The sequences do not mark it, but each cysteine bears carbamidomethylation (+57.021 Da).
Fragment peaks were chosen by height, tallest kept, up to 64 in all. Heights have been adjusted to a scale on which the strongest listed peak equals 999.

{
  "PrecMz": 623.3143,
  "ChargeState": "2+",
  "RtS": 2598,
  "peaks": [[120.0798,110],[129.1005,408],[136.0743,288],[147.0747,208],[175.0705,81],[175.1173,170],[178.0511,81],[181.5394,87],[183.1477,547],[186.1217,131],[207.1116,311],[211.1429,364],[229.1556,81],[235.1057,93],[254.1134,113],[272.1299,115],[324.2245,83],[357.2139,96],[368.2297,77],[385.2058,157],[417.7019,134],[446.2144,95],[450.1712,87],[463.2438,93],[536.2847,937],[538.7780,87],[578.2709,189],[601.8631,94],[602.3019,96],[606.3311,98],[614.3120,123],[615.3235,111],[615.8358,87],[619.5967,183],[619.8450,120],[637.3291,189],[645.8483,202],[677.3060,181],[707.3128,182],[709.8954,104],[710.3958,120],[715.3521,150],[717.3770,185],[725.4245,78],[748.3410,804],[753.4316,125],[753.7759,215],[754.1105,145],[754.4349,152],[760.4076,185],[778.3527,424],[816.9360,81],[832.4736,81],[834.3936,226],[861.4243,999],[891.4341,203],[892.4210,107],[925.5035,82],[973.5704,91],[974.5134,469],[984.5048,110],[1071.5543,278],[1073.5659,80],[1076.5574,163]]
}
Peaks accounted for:
147.07  y2 +GA
677.31  y6
748.34  y7 +A
861.42  y8 +I
974.51  y9 +L
1071.55  y10 +P
536.28  y10²⁺
175.07  b2 +SS
385.21  b4 +PL
725.42  b7 +IAR
254.11  b3-H2O
357.21  a4
614.31  prec-H2O²⁺
324.22  int PLI
Shortlist:
* SSPLIARVCDGA - high
Elemental formula: C51H88N16O18S
Calculated mass: 1244.6183 Da
Measured neutral mass: 1244.614 Da
Probable co-eluting peptide: AYEKRVLITKTLGKIAEKCDR [z=4] - y1 175.12, b2 235.11, y4 578.27, y5 707.31, y6 778.35, y7 891.43

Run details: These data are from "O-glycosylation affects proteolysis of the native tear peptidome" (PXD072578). The biological material was derived from Homo sapiens. The sample: material: tear fluid; extract: endogenous peptides (10 kDa filtrate). No protease was added before measurement. Which instrument and fragmentation? Orbitrap Eclipse and HCD.